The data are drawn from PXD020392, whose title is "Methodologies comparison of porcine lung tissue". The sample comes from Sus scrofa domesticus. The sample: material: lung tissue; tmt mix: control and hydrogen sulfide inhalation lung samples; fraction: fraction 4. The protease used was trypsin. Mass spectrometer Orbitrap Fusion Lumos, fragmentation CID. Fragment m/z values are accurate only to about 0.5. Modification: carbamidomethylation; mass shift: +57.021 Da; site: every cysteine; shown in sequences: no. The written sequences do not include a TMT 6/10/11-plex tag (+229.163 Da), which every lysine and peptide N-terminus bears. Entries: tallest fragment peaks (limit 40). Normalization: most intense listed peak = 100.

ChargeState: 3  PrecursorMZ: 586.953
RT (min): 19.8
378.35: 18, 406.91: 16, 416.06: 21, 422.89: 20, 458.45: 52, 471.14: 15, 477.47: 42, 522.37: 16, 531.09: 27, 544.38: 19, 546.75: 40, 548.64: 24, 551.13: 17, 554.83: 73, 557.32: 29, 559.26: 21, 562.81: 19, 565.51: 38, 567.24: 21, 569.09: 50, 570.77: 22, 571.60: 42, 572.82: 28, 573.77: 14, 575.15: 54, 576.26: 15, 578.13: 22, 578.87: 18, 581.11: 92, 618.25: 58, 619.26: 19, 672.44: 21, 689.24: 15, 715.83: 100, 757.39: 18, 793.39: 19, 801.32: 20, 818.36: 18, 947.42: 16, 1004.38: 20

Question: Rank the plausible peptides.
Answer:
* ETASAEEGHSDGLAR | 99%

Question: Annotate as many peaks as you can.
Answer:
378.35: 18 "y7^2", 406.91: 16 "y8^2", 416.06: 21 "y4", 422.89: 20 "n/a", 458.45: 52 "n/a", 471.14: 15 "y9^2", 477.47: 42 "n/a", 522.37: 16 "n/a", 531.09: 27 "y5 or b3", 544.38: 19 "n/a", 546.75: 40 "n/a", 548.64: 24 "n/a", 551.13: 17 "n/a", 554.83: 73 "n/a", 557.32: 29 "n/a", 559.26: 21 "n/a", 562.81: 19 "n/a", 565.51: 38 "n/a", 567.24: 21 "n/a", 569.09: 50 "n/a", 570.77: 22 "n/a", 571.60: 42 "y11^2 or b9^2", 572.82: 28 "n/a", 573.77: 14 "n/a", 575.15: 54 "n/a", 576.26: 15 "n/a", 578.13: 22 "n/a", 578.87: 18 "n/a", 581.11: 92 "precursor-18^3", 618.25: 58 "y6 or b4", 619.26: 19 "n/a", 672.44: 21 "b11^2", 689.24: 15 "b5", 715.83: 100 "n/a", 757.39: 18 "b13^2", 793.39: 19 "n/a", 801.32: 20 "n/a", 818.36: 18 "b6", 947.42: 16 "b7", 1004.38: 20 "b8"

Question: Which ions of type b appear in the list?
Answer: b5, b6, b7, b8, b11 and b13.

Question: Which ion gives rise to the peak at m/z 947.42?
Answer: m/z 947.42 is assigned as b7, that is, the first 7 residues (ETASAEE), charge 1+.

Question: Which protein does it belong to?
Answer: RING-type E3 ubiquitin transferase (PJA1, A0A8D0W657), residues 293 to 307.

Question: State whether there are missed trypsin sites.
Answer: No missed sites.